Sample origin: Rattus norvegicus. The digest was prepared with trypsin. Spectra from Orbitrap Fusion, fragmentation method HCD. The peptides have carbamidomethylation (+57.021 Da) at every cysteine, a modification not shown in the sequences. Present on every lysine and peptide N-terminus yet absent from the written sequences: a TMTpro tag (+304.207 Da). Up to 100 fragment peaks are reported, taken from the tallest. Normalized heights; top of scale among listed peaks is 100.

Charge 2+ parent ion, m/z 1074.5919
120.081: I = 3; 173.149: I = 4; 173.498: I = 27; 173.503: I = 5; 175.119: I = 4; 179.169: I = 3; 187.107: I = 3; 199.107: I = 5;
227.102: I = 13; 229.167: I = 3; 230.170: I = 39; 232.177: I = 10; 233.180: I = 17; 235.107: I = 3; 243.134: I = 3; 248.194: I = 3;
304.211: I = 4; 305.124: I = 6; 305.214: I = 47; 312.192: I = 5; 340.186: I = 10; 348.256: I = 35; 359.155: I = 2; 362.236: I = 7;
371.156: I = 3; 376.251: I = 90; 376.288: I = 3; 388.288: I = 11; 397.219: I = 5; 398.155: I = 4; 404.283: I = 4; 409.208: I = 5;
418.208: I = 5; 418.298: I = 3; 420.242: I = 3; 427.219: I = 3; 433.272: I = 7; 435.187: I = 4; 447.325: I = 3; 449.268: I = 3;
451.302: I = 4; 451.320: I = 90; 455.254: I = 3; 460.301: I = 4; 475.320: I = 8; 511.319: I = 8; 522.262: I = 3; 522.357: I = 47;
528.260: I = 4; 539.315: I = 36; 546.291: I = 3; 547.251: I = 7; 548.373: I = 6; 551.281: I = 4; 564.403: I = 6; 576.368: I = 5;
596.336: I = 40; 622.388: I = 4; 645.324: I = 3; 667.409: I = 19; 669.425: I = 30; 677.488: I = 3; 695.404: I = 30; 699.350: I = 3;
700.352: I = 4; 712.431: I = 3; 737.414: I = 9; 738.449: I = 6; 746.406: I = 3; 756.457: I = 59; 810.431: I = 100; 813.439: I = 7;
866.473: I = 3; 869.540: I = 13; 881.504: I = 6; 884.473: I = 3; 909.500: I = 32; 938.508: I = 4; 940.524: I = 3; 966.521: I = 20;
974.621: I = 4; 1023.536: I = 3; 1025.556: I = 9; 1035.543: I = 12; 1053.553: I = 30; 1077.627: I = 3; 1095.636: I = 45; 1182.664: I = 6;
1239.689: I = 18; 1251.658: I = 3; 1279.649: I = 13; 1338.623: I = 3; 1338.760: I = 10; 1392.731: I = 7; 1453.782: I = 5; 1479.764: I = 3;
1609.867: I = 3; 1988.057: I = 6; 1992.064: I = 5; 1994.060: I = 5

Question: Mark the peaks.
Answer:
451.320: y_1
522.357: y_2
669.425: y_3
756.457: y_4
869.540: y_5
1095.636: y_7
1182.664: y_8
1239.689: y_9
1338.760: y_10
1453.782: y_11
1609.867: y_13
376.251: b_1
539.315: b_2
596.336: b_3
695.404: b_4
810.431: b_5
909.500: b_6
966.521: b_7
1053.553: b_8
1279.649: b_10
1392.731: b_11
1479.764: b_12
738.449: y_4-H2O
1077.627: y_7-H2O
1035.543: b_8-H2O
348.256: a_1
511.319: a_2
667.409: a_4
881.504: a_6
1025.556: a_8
1251.658: a_10
199.107: internal PE-CO
227.102: internal PE
235.107: internal SF
243.134: internal EI
340.186: internal PEI
359.155: internal DVGS
371.156: internal GSPE
427.219: internal SPEI
435.187: internal YGVD
645.324: internal PEISFA
120.081: F immonium
305.214: whole tag

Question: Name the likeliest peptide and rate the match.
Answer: AYGVDVGSPEISFAK (very high)

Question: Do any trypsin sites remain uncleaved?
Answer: No, none.

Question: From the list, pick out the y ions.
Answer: y1, y2, y3, y4, y5, y7, y8, y9, y10, y11 and y13.

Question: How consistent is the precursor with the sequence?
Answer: A theoretical m/z of 1074.5953 puts the error at -3.1 ppm.